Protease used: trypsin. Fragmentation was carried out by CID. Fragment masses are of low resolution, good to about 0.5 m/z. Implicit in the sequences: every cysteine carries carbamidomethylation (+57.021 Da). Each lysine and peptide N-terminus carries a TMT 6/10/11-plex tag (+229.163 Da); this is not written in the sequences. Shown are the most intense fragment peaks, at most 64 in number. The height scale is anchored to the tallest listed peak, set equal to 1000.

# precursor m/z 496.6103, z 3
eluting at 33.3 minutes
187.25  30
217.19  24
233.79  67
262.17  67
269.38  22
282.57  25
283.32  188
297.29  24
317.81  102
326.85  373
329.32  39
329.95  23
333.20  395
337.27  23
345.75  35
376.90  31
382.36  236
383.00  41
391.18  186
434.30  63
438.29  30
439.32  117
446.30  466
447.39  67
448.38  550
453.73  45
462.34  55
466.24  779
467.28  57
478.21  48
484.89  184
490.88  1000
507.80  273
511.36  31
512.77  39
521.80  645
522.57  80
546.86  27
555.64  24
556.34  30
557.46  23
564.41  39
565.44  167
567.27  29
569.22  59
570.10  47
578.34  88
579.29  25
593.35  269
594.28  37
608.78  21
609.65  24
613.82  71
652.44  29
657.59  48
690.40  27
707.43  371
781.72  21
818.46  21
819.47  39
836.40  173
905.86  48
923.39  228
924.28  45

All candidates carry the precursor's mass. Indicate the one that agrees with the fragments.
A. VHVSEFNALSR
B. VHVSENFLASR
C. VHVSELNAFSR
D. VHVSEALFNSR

Final answer: B, VHVSENFLASR. Number of matched b and y ions: 20 for A, 24 for B, 20 for C and 18 for D.

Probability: 99%
Peak annotations:
mz,ion
262.17,y2
283.32,b3 2+
297.29,y5 2+
317.81,b4-H2O 2+
326.85,b4 2+
329.32,b1
333.20,y3
382.36,b5-H2O 2+
391.18,b5 2+
438.29,a2
439.32,b6-H2O 2+
446.30,y4
447.39,y4 iso1
448.38,b6 2+
462.34,y8 2+
466.24,b2
467.28,b2 iso1
490.88,prec-H2O 3+
521.80,b7 2+
565.44,b3
578.34,b8 2+
593.35,y5
594.28,y5 iso1
613.82,b9 2+
652.44,b4
707.43,y6
818.46,y7-H2O
836.40,y7
923.39,y8
924.28,y8 iso1